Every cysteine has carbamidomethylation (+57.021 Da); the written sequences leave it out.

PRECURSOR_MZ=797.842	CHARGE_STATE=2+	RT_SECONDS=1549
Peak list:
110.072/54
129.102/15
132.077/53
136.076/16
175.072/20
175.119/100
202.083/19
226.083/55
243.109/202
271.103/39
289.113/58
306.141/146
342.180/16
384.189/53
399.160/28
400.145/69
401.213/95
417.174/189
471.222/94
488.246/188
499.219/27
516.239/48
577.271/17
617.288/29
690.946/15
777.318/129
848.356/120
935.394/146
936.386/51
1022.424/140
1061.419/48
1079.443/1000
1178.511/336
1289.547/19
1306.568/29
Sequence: SSNQVGSSACESPER
Confidence in the match: 99%
Bonds covered: 12 of 14
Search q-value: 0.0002
Ion assignments: 175.119 [y1], 401.213 [y3], 488.246 [y4], 617.288 [y5], 777.318 [y6], 848.356 [y7], 935.394 [y8], 1022.424 [y9], 1079.443 [y10], 1178.511 [y11], 1306.568 [y12], 175.072 [b2], 289.113 [b3], 417.174 [b4], 516.239 [b5], 384.189 [y3-NH3], 471.222 [y4-NH3], 1061.419 [y10-H2O], 1289.547 [y12-NH3], 271.103 [b3-H2O], 399.160 [b4-H2O], 400.145 [b4-NH3], 499.219 [b5-NH3], 202.083 [internal SN], 243.109 [internal NQ], 342.180 [internal NQV]

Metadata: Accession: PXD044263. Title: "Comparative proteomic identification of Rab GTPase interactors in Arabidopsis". Source species: Arabidopsis thaliana. Experimental condition: strain: Col-0; material: roots; treatment: naphthyl acetic acid; dose: 5 µM; time: 3 days after treatment (17 days growth); medium: 0.3x Murashige and Skoog, 1% sucrose, liquid; extract: anti-GFP co-immunoprecipitation of crosslinked microsomes. Digested with trypsin. Instrument of acquisition: Q Exactive.